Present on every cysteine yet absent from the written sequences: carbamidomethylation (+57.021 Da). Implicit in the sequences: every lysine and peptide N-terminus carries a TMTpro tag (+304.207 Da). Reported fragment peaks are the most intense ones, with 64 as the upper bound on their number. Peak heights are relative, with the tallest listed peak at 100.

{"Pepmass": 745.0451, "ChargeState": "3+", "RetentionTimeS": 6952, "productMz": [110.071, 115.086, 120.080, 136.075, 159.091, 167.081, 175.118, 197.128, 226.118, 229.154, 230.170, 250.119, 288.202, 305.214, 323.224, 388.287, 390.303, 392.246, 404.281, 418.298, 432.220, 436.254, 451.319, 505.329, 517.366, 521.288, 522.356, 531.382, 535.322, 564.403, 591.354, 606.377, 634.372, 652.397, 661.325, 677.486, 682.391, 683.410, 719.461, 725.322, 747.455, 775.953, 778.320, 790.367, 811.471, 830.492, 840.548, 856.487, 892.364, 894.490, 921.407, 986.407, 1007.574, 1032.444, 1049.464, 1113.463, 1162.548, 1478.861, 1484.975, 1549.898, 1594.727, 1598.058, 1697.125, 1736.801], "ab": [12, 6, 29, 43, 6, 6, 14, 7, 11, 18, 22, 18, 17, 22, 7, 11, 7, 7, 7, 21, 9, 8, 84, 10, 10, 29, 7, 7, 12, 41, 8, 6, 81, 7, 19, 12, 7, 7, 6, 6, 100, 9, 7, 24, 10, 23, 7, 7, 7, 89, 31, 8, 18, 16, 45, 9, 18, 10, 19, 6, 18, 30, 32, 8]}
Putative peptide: SELLM[Oxidation]IIQMETQSSM[Oxidation]R
Certainty: high, 95%
Also possible: SELLM[Oxidation]IIQM[Oxidation]ETQSSMR (very low, 5%)
The fragments leave the site open.
Mass error: +0.4 ppm
Backbone bonds with an ion: 9 of 15
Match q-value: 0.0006
Species: Mus musculus
Precursor neutral mass: 2232.113 Da
Order not fixed by the main ion series: Q8-E10, T11-M15
Peak assignments (top candidate):
175.118 → y1 +R
725.322 → y6
1113.463 → y9 +QME
392.246 → b1 +S
521.288 → b2 +E
634.372 → b3 +L
747.455 → b4 +L
894.490 → b5 +M[Oxidation]
1007.574 → b6 +I
432.220 → y4-64
661.325 → y6-64
790.367 → y7-64
921.407 → y8-64
1049.464 → y9-64
1162.548 → y10-64
830.492 → b5-64
606.377 → a3
719.461 → a4
305.214 → whole tag

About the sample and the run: The sample under study is from Mus musculus. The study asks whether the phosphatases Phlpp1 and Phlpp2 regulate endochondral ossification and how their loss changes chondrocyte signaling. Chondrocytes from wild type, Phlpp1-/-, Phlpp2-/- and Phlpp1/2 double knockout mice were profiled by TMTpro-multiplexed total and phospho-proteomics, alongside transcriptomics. Experimental condition: material: chondrocytes; extract: total protein (unenriched); fraction: 10. The digest was prepared with trypsin. The instrument in this experiment was Orbitrap Fusion Lumos.